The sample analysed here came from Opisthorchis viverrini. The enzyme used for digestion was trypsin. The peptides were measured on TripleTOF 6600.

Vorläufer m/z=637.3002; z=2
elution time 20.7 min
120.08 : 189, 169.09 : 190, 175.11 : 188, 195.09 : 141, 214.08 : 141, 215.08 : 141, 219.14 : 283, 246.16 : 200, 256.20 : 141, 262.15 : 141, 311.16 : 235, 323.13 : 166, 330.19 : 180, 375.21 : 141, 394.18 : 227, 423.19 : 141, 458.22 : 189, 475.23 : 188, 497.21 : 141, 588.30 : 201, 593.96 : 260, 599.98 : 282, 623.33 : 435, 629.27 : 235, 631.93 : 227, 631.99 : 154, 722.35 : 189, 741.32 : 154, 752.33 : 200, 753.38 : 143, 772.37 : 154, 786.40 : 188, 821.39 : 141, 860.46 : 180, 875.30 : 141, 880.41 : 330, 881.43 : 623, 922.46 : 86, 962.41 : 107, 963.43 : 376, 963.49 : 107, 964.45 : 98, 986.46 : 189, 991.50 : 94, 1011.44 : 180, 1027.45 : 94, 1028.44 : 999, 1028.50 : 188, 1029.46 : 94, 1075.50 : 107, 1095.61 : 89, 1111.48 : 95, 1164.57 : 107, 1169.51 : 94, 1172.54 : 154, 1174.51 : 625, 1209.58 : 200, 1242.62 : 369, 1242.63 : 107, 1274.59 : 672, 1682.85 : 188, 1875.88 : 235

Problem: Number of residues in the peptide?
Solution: The peptide is 10 residues long.

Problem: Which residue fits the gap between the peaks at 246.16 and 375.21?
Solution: Gap of 129.05 observed, consistent with residue mass 129.04 for glutamate (E).

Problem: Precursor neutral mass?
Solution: Multiplying (m/z − 1.00728) by 2 gives a neutral mass of 1272.586 Da.

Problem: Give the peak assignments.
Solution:
246.16  y2
375.21  y3
880.41  y7
1027.45  y8
1174.51  y9
394.18  b3
1028.44  b8

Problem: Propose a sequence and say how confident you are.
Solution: VFM(ox)QEFTEAR
Certainty: probable